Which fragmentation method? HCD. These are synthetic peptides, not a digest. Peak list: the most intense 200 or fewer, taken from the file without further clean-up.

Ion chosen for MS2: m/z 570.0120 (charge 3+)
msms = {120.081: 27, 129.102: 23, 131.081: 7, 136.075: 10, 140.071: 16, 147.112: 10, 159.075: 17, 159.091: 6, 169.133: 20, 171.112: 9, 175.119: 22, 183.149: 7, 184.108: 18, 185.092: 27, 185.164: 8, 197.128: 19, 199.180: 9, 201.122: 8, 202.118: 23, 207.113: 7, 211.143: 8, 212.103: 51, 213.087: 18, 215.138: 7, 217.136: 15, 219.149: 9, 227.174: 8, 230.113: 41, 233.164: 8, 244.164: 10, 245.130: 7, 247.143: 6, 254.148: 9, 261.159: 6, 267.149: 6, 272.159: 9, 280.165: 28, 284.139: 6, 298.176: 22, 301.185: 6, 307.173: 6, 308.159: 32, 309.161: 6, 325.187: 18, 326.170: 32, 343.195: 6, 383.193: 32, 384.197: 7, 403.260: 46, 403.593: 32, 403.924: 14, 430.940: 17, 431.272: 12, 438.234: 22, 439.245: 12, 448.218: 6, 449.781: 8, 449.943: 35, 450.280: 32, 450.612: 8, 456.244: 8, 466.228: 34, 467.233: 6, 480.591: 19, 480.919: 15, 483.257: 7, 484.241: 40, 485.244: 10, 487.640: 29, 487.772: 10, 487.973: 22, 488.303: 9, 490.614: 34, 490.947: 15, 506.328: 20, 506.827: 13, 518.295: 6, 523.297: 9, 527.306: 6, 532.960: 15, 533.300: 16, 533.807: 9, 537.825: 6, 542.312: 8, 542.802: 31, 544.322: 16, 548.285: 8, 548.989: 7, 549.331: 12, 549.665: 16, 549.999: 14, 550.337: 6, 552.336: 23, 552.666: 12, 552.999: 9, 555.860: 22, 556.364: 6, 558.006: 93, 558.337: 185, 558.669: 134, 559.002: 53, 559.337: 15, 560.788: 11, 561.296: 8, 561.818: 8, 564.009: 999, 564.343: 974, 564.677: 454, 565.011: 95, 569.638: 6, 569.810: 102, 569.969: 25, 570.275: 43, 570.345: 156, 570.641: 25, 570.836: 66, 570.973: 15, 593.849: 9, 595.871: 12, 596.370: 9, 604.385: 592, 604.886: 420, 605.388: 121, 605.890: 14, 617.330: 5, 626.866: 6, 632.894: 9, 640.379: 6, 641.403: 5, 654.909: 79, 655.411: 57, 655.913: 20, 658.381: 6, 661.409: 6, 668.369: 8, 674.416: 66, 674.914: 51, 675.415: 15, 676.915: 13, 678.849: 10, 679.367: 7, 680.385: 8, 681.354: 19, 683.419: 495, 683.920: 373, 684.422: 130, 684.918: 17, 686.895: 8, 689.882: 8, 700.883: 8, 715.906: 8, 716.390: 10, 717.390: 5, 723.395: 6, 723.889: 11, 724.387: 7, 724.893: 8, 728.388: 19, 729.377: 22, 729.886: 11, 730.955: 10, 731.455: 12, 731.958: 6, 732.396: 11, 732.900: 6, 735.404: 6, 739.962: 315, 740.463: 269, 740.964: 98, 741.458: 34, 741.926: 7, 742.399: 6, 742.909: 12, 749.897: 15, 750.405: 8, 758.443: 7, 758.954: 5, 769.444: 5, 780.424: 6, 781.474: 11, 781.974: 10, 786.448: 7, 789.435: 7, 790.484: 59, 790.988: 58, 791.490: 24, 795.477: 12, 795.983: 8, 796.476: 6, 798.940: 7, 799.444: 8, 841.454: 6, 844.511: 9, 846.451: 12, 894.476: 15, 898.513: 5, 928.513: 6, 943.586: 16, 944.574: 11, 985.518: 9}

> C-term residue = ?
R (arginine).

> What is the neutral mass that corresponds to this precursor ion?
Neutral mass = 3 × (m/z − 1.00728) = 1707.014 Da.

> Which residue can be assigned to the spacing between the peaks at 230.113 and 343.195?
That is a gap of 113.082, so it matches leucine or isoleucine (L/I) (residue mass 113.084).

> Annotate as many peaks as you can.
175.119 y1 +R, 449.781 y7++, 506.328 y8++ +I, 555.860 y9++ +V, 604.385 y10++ +P, 654.909 y11++ +T, 683.419 y12++ +G, 739.962 y13++ +I, 790.484 y14++ +T, 230.113 b2 +QT, 343.195 b3 +I, 527.306 y4-NH3, 595.871 y10-NH3++, 674.416 y12-H2O++, 730.955 y13-H2O++, 731.455 y13-NH3++, 781.474 y14-H2O++, 212.103 b2-H2O, 213.087 b2-NH3, 325.187 b3-H2O, 326.170 b3-NH3, 383.193 b4-NH3, 483.257 b5-H2O, 484.241 b5-NH3, 202.118 a2, 564.009 precursor-H2O+++, 131.081 internal-GT-CO, 159.075 internal-GT, 169.133 internal-PV-CO, 171.112 internal-IG, 197.128 internal-PV, 199.180 internal-LL-CO, 215.138 internal-TI, 227.174 internal-LL, 254.148 internal-TIG-H2O, 272.159 internal-TIG, 280.165 internal-TPV-H2O, 298.176 internal-TPV, 384.197 b4-NH3 iso1, 485.244 b5-NH3 iso1, 506.827 y8++ iso1, 556.364 y9++ iso1, 564.343 precursor-H2O+++ iso1, 564.677 precursor-H2O+++ iso2, 565.011 precursor-H2O+++ iso3, 596.370 y10-NH3++ iso1, 604.886 y10++ iso1, 605.388 y10++ iso2, 605.890 y10++ iso3, 655.411 y11++ iso1, 655.913 y11++ iso2, 674.914 y12-H2O++ iso1, 675.415 y12-H2O++ iso2, 683.920 y12++ iso1, 684.422 y12++ iso2, 684.918 y12++ iso3, 731.958 y13-NH3++ iso1, 740.463 y13++ iso1, 740.964 y13++ iso2, 781.974 y14-H2O++ iso1, 790.988 y14++ iso1, 791.490 y14++ iso2

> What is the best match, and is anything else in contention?
#1 QTIGTPVIQLLNRVR (0.99)